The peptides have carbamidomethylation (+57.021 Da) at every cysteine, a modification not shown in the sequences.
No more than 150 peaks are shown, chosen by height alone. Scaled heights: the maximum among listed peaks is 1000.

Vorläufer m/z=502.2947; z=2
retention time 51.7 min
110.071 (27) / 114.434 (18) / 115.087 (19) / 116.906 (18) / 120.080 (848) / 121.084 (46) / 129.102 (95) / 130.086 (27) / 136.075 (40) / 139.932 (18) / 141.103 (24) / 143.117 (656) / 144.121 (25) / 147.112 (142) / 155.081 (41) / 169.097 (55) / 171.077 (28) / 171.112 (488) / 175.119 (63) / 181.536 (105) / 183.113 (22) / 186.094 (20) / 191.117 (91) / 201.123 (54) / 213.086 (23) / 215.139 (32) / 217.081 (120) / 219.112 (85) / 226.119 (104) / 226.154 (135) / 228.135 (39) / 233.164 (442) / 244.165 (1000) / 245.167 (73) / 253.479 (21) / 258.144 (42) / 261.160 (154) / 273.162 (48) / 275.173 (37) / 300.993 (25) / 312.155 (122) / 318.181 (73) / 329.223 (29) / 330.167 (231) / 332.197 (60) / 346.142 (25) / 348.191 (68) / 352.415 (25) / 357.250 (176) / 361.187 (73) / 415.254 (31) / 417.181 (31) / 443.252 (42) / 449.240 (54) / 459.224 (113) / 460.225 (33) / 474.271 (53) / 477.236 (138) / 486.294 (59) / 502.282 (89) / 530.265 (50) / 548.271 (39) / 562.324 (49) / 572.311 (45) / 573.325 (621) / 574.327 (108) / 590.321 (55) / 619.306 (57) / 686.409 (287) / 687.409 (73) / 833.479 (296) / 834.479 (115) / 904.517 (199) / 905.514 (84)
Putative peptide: VAFISELPK
Confidence: 99%
Modifications: none; Chemical formula: C48H78N10O13; Calculated monoisotopic mass: 1002.5750 Da; Precursor mass error: -0.1 ppm; Backbone bonds with an ion: 8 of 8; Protein's organism: Mus musculus; Observed mass: 1002.575 Da; Order taken from the database: none
Labelled peaks:
244.165	y2
120.080	imm. F
143.117	a2
573.325	y5
171.112	b2
233.164	FI-CO internal
833.479	y7
686.409	y6
330.167	ISE internal
904.517	y8
357.250	y3
261.160	FI internal
147.112	y1
477.236	FISE internal
226.154	y2-H2O
312.155	ISE-H2O internal
217.081	SE internal
834.479	y7 13C
574.327	y5 13C
129.102	y1-H2O
191.117	AF-CO internal
219.112	AF internal
905.514	y8 13C
687.409	y6 13C
318.181	b3
245.167	y2 13C
348.191	FIS internal
332.197	AFI internal
486.294	y4
201.123	IS internal
121.084	imm. F 13C
443.252	ISEL internal
130.086	y1-NH3
144.121	a2 13C
183.113	IS-H2O internal

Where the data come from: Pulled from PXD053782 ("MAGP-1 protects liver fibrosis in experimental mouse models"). The sample material stems from Mus musculus. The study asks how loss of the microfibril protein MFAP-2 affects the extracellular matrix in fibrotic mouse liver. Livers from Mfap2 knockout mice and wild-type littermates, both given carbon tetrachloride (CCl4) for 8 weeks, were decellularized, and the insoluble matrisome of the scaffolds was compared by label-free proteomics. Conditions of this sample: material: liver extracellular matrix scaffold; genotype: wild type (Mfap2+/+ littermate); treatment: carbon tetrachloride (CCl4) injection; time: 8 weeks of CCl4; extract: decellularized insoluble matrix, in-solution digest. The proteins had been digested by trypsin. Instrument used: LTQ Orbitrap Elite. Fragmentation used: HCD.